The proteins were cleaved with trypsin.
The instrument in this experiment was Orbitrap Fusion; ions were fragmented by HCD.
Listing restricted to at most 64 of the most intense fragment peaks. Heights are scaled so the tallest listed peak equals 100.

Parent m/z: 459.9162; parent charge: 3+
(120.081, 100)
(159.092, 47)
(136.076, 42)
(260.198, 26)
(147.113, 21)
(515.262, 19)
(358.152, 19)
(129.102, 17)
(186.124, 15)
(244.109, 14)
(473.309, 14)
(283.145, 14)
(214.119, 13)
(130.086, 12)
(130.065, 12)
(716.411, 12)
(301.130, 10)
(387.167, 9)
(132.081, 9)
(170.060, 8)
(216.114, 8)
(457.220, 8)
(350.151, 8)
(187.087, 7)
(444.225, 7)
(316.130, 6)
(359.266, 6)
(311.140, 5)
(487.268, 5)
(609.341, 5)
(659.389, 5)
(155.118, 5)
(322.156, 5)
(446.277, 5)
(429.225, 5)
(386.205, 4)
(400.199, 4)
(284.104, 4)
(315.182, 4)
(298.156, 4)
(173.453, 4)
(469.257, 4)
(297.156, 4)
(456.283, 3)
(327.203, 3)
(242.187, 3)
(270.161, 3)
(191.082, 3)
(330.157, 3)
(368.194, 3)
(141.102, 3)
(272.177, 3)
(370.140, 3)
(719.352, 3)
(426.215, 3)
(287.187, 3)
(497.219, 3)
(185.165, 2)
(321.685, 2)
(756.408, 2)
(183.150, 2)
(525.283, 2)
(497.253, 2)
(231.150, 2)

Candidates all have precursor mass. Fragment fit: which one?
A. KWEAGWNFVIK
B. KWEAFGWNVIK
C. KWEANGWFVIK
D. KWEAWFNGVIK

The answer is B.

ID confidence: very high
Fragment matches: y1 (147.11), y2 (260.20), y3 (359.27), y4 (473.31), y5 (659.39), y6 (716.41), b2 (315.18), b3 (444.23), b4 (515.26), b6 (719.35), y1-H2O (129.10), y1-NH3 (130.09), y2-H2O (242.19), y4-NH3 (456.28), y5-NH3 2+ (321.69), b2-NH3 (298.16), b3-H2O (426.22), b4-H2O (497.25), a2 (287.19), a4 (487.27), int(NV-CO) (186.12), int(NV) (214.12), int(GW-CO) (216.11), int(GW) (244.11), int(WN) (301.13), int(WE) (316.13), int(NVI) (327.20), int(GWN) (358.15), int(WEA) (387.17), int(WNV) (400.20), int(GWNV) (457.22), immonium F (120.08), immonium W (159.09)